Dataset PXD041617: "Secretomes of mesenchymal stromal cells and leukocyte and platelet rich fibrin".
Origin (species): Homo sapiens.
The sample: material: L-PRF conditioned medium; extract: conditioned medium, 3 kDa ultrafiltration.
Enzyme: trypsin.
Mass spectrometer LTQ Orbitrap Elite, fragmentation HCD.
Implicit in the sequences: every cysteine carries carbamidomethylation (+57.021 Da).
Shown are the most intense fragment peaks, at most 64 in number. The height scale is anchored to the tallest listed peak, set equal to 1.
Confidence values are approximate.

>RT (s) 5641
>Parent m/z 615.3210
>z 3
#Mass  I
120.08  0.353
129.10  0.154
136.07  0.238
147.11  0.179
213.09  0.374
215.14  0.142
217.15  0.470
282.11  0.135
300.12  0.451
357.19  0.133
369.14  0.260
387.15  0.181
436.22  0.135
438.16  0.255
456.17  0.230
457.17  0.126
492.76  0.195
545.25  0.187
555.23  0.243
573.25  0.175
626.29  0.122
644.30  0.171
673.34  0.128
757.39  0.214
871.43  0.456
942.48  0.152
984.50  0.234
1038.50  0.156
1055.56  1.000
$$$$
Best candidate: TGPMKEINLAPDSSSVVV
Confidence in the match: 0.90
Mods: none | Mass error: +0.8 ppm | Backbone bonds with an ion: 6 of 17 | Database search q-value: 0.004 | From protein: Fibronectin (FN1, P02751) | Location: 1853-1870 | Species: Homo sapiens | Precursor neutral mass: 1842.941 Da
Marked peaks:
b10 1055.56
y2 217.15
b8 871.43
int. PDS 300.12
int. PD 213.09
b9 984.50
b7 757.39
b9 2+ 492.76
int. PDSSSV 573.25
b6 644.30
int. PDS-H2O 282.11
b8 2+ 436.22
b6-H2O 626.29